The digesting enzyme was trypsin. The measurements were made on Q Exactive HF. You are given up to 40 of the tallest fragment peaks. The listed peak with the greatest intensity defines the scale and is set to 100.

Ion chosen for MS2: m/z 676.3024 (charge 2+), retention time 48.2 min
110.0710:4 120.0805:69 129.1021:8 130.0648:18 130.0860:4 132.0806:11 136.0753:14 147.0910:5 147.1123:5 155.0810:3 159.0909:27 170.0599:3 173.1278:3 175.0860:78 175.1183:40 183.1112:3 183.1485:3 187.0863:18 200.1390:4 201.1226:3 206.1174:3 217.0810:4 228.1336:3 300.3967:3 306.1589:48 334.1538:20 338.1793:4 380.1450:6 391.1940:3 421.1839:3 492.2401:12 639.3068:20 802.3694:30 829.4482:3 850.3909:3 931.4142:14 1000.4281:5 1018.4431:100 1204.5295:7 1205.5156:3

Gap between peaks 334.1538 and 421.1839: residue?
The separation is 87.0301, consistent with serine (S) at residue mass 87.0320.

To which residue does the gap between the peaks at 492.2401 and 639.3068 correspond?
The peaks are 147.0667 apart, matching phenylalanine (F) with residue mass 147.0684.

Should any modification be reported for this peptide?
Nope.

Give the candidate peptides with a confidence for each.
{"FWSEYFTTDR": "99%"}

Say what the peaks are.
imm. F = 120.08, imm. Y = 136.08, imm. W = 159.09, y1 = 175.12, internal-SE = 217.08, a2 = 306.16, b2 = 334.15, internal-SEY = 380.15, y3 = 391.19, b3 = 421.18, y4 = 492.24, y5 = 639.31, y6 = 802.37, y7 = 931.41, y8-H2O = 1000.43, y8 = 1018.44, y9 = 1204.53

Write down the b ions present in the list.
b2 and b3.

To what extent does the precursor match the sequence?
The calculated value is m/z 676.3013, and the resulting error is +1.6 ppm.

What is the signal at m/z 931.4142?
Peak at m/z 931.4142, assigned y7: the last 7 residues (EYFTTDR), charge 1+.